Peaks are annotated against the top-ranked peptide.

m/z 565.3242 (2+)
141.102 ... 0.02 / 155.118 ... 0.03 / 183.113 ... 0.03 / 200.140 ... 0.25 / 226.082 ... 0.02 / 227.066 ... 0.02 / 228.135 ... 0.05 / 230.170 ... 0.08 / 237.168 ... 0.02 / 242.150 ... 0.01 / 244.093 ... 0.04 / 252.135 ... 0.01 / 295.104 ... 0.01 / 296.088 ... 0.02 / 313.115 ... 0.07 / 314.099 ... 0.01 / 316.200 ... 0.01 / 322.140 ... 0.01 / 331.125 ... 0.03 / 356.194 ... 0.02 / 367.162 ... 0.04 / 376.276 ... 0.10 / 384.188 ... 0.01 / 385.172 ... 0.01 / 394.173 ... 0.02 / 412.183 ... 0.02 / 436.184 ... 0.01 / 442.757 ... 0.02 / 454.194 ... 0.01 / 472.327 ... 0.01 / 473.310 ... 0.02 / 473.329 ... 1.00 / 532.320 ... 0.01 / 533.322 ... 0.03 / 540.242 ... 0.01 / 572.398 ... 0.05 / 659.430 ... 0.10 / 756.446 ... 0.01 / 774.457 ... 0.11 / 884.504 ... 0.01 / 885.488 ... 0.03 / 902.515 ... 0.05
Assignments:
* 376.28 = y1
* 473.33 = y2
* 572.40 = y3
* 659.43 = y4
* 774.46 = y5
* 902.52 = y6
* 228.14 = b2
* 356.19 = b3
* 756.45 = y5-H2O
* 884.50 = y6-H2O
* 885.49 = y6-NH3
* 442.76 = y6-H2O++
* 454.19 = b4-NH3
* 540.24 = b5-H2O
* 200.14 = a2
* 242.15 = int IQ
* 244.09 = int QD
* 313.12 = int QDS-H2O
* 331.13 = int QDS
* 230.17 = whole tag
Ranked matches: {"NIQDSVPK[TMT6plex]": "almost certain"}
Molecular formula: C46[13C]4H85N12[15N]O16 | Monoisotopic mass: 1128.6342 Da | Mass error: -0.3 ppm | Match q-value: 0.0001 | From protein: Dynamin-1-like protein (Dnm1l, Q8K1M6) | Position in protein: 661-668 | Organism: Mus musculus | Stretches of unproven order: N1-I2

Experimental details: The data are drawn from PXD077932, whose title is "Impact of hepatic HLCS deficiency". This sample is of Mus musculus origin. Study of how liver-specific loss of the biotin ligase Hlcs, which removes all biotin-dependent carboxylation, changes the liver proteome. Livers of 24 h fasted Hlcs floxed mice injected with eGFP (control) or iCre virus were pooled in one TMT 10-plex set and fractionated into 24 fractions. Sample conditions: run type: fraction series; material: liver; genotype: Hlcs floxed; time: 24 h fasted; tmt mix: eGFP-injected control and iCre-injected Hlcs liver knockout; fraction: 8. Digest: trypsin. Mass spectrometer Orbitrap Fusion Lumos, fragmentation HCD.